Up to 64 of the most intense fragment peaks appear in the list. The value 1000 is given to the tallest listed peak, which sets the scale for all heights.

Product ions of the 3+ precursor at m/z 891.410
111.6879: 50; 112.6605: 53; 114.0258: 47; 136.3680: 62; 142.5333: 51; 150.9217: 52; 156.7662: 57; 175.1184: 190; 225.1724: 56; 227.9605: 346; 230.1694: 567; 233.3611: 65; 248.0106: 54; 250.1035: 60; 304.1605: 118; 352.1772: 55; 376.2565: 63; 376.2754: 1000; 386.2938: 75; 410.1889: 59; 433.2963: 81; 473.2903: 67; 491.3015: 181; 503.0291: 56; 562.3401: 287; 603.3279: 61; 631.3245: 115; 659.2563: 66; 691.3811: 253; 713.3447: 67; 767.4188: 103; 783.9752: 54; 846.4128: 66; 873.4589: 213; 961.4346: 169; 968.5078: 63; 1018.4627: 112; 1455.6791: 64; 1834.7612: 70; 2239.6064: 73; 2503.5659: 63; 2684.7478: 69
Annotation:
- 230.17: whole tag
- 376.28: y1
- 433.30: y2
- 603.33: a5
- 631.32: b5
- 767.42: y5
- 846.41: b7
- 961.43: b8
- 1018.46: b9
- 1834.76: b16
Shortlist: {"[+229.1629]-SDAGASQDGVTC[+57.0215]DPDEAGNYGK[+229.1629]": 0.90}
Mods: a TMT 6/10/11-plex tag on the N-terminus, carbamidomethylation on C12 and a TMT 6/10/11-plex tag on K22
Calculated mass: 2671.2073 Da
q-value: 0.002
Measured neutral mass: 2671.208 Da
Residues the ladder does not order: S1-A5, S6-Q7, V10-E16, G18-Y20

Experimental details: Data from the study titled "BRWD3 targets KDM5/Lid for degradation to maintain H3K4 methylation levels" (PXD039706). Species sampled: Drosophila melanogaster. The sample: material: embryos; time: 18-24 h after egg laying; extract: anti-HA immunoprecipitation; mixed conditions: BRWD3-HA IP and Oregon-R control IP, 3 replicates each. Proteolytic enzyme: trypsin. Acquisition: HCD on Orbitrap Fusion.